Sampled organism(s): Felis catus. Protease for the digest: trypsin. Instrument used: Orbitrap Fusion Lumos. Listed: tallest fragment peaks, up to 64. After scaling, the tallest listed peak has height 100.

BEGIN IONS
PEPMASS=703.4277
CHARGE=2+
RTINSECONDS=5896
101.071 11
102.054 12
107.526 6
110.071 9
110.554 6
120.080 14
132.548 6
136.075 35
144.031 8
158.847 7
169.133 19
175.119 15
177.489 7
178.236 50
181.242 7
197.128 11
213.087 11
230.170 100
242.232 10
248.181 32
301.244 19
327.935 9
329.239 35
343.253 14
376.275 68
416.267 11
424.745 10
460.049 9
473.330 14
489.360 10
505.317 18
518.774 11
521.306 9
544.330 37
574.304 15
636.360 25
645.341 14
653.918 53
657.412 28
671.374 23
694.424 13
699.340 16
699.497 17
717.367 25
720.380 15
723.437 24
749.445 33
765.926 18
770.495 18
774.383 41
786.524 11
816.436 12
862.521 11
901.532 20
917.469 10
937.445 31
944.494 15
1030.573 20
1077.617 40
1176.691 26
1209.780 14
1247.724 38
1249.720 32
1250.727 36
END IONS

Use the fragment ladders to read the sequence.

Since the precursor at m/z 703.4277 has charge 2+, its neutral mass is 1404.841 Da.

Beginning at water plus a proton (19.018), read the y ions from the C-terminus:
y1 376.275: +357.257 = K(+229.16)
y2 505.317: +129.042 = E
y3 636.360: +131.043 = M
y4 749.445: +113.085 = L/I
y5 862.521: +113.076 = L/I
y7 1077.617: +215.096 = possibly N + T, or Q + S (order not shown)
Step from the last y ion to MH+: 328.23 = V with the terminal +229.16

Series: b; read from: N-terminus; start: a proton (1.007):
b1 329.239: +328.232 = V with the terminal +229.16
b2 416.267: +87.028 = S
b3 544.330: +128.063 = Q
b4 657.412: +113.082 = L/I
b5 770.495: +113.083 = L/I
b6 901.532: +131.037 = M
b7 1030.573: +129.041 = E
Whole peptide (MH+, less water) minus the last b ion: 357.26 = K(+229.16)

Answer: the peptide is (tmt)-VSQIIMEK(tmt), with calculated mass 1404.842 Da. Caveat: nothing in these steps tells L from I.

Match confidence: 99%
Labelled peaks:
imm. Q	101.071
imm. E	102.054
intact tag	230.170
a1	301.244
b1	329.239
y1	376.275
b2	416.267
y2	505.317
b3	544.330
y3	636.360
b4	657.412
parent-H2O++	694.424
y4	749.445
b5	770.495
y5	862.521
b6	901.532
b7	1030.573
y7	1077.617